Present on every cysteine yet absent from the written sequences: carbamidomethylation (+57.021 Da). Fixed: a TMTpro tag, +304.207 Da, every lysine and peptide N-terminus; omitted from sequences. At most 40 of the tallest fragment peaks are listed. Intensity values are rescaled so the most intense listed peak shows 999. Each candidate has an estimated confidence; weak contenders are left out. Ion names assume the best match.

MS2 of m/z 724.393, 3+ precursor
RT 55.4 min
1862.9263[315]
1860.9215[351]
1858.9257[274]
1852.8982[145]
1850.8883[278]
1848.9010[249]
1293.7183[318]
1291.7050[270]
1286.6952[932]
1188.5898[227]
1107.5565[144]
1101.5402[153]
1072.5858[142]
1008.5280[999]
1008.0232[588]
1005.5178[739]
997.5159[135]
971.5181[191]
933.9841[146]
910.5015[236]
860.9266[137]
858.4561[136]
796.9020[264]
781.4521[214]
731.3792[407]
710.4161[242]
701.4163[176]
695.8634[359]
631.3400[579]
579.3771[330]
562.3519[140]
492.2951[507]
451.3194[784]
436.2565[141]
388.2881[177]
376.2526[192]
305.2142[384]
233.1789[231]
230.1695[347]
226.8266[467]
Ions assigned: 451.3194 is y(1), 579.3771 is y(2), 710.4161 is y(3), 781.4521 is y(4), 910.5015 is y(5), 1188.5898 is y(7), 436.2565 is b(1), 492.2951 is b(3)++, 631.3400 is b(5)++, 695.8634 is b(6)++, 731.3792 is b(7)++, 796.9020 is b(8)++, 860.9266 is b(9)++, 562.3519 is y(2)-NH3, 305.2142 is intact tag
Match: MKDYDEAMQK
Match confidence: firm, 99%
Formula: C76[13C]21H158N16[15N]6O28S2 | Calculated mass: 2170.1584 Da | From protein: Tetratricopeptide repeat protein (Bd3409, Q6MHX5) | Position in protein: 329-338 | Taxon: Bdellovibrio bacteriovorus | Observed mass: 2170.157 Da | Order taken from the database: K2-D3, Y4-D5

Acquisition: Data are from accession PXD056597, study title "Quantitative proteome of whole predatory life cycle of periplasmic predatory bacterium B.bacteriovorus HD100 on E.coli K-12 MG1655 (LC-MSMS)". The sample analysed here came from Bdellovibrio bacteriovorus HD100. Experimental condition: strain: HD100 and K-12 MG1655; material: cell pellet; genotype: wild type; medium: Ca/HEPES buffer. Cleavage enzyme: trypsin. Analysis was carried out on Orbitrap Fusion Lumos.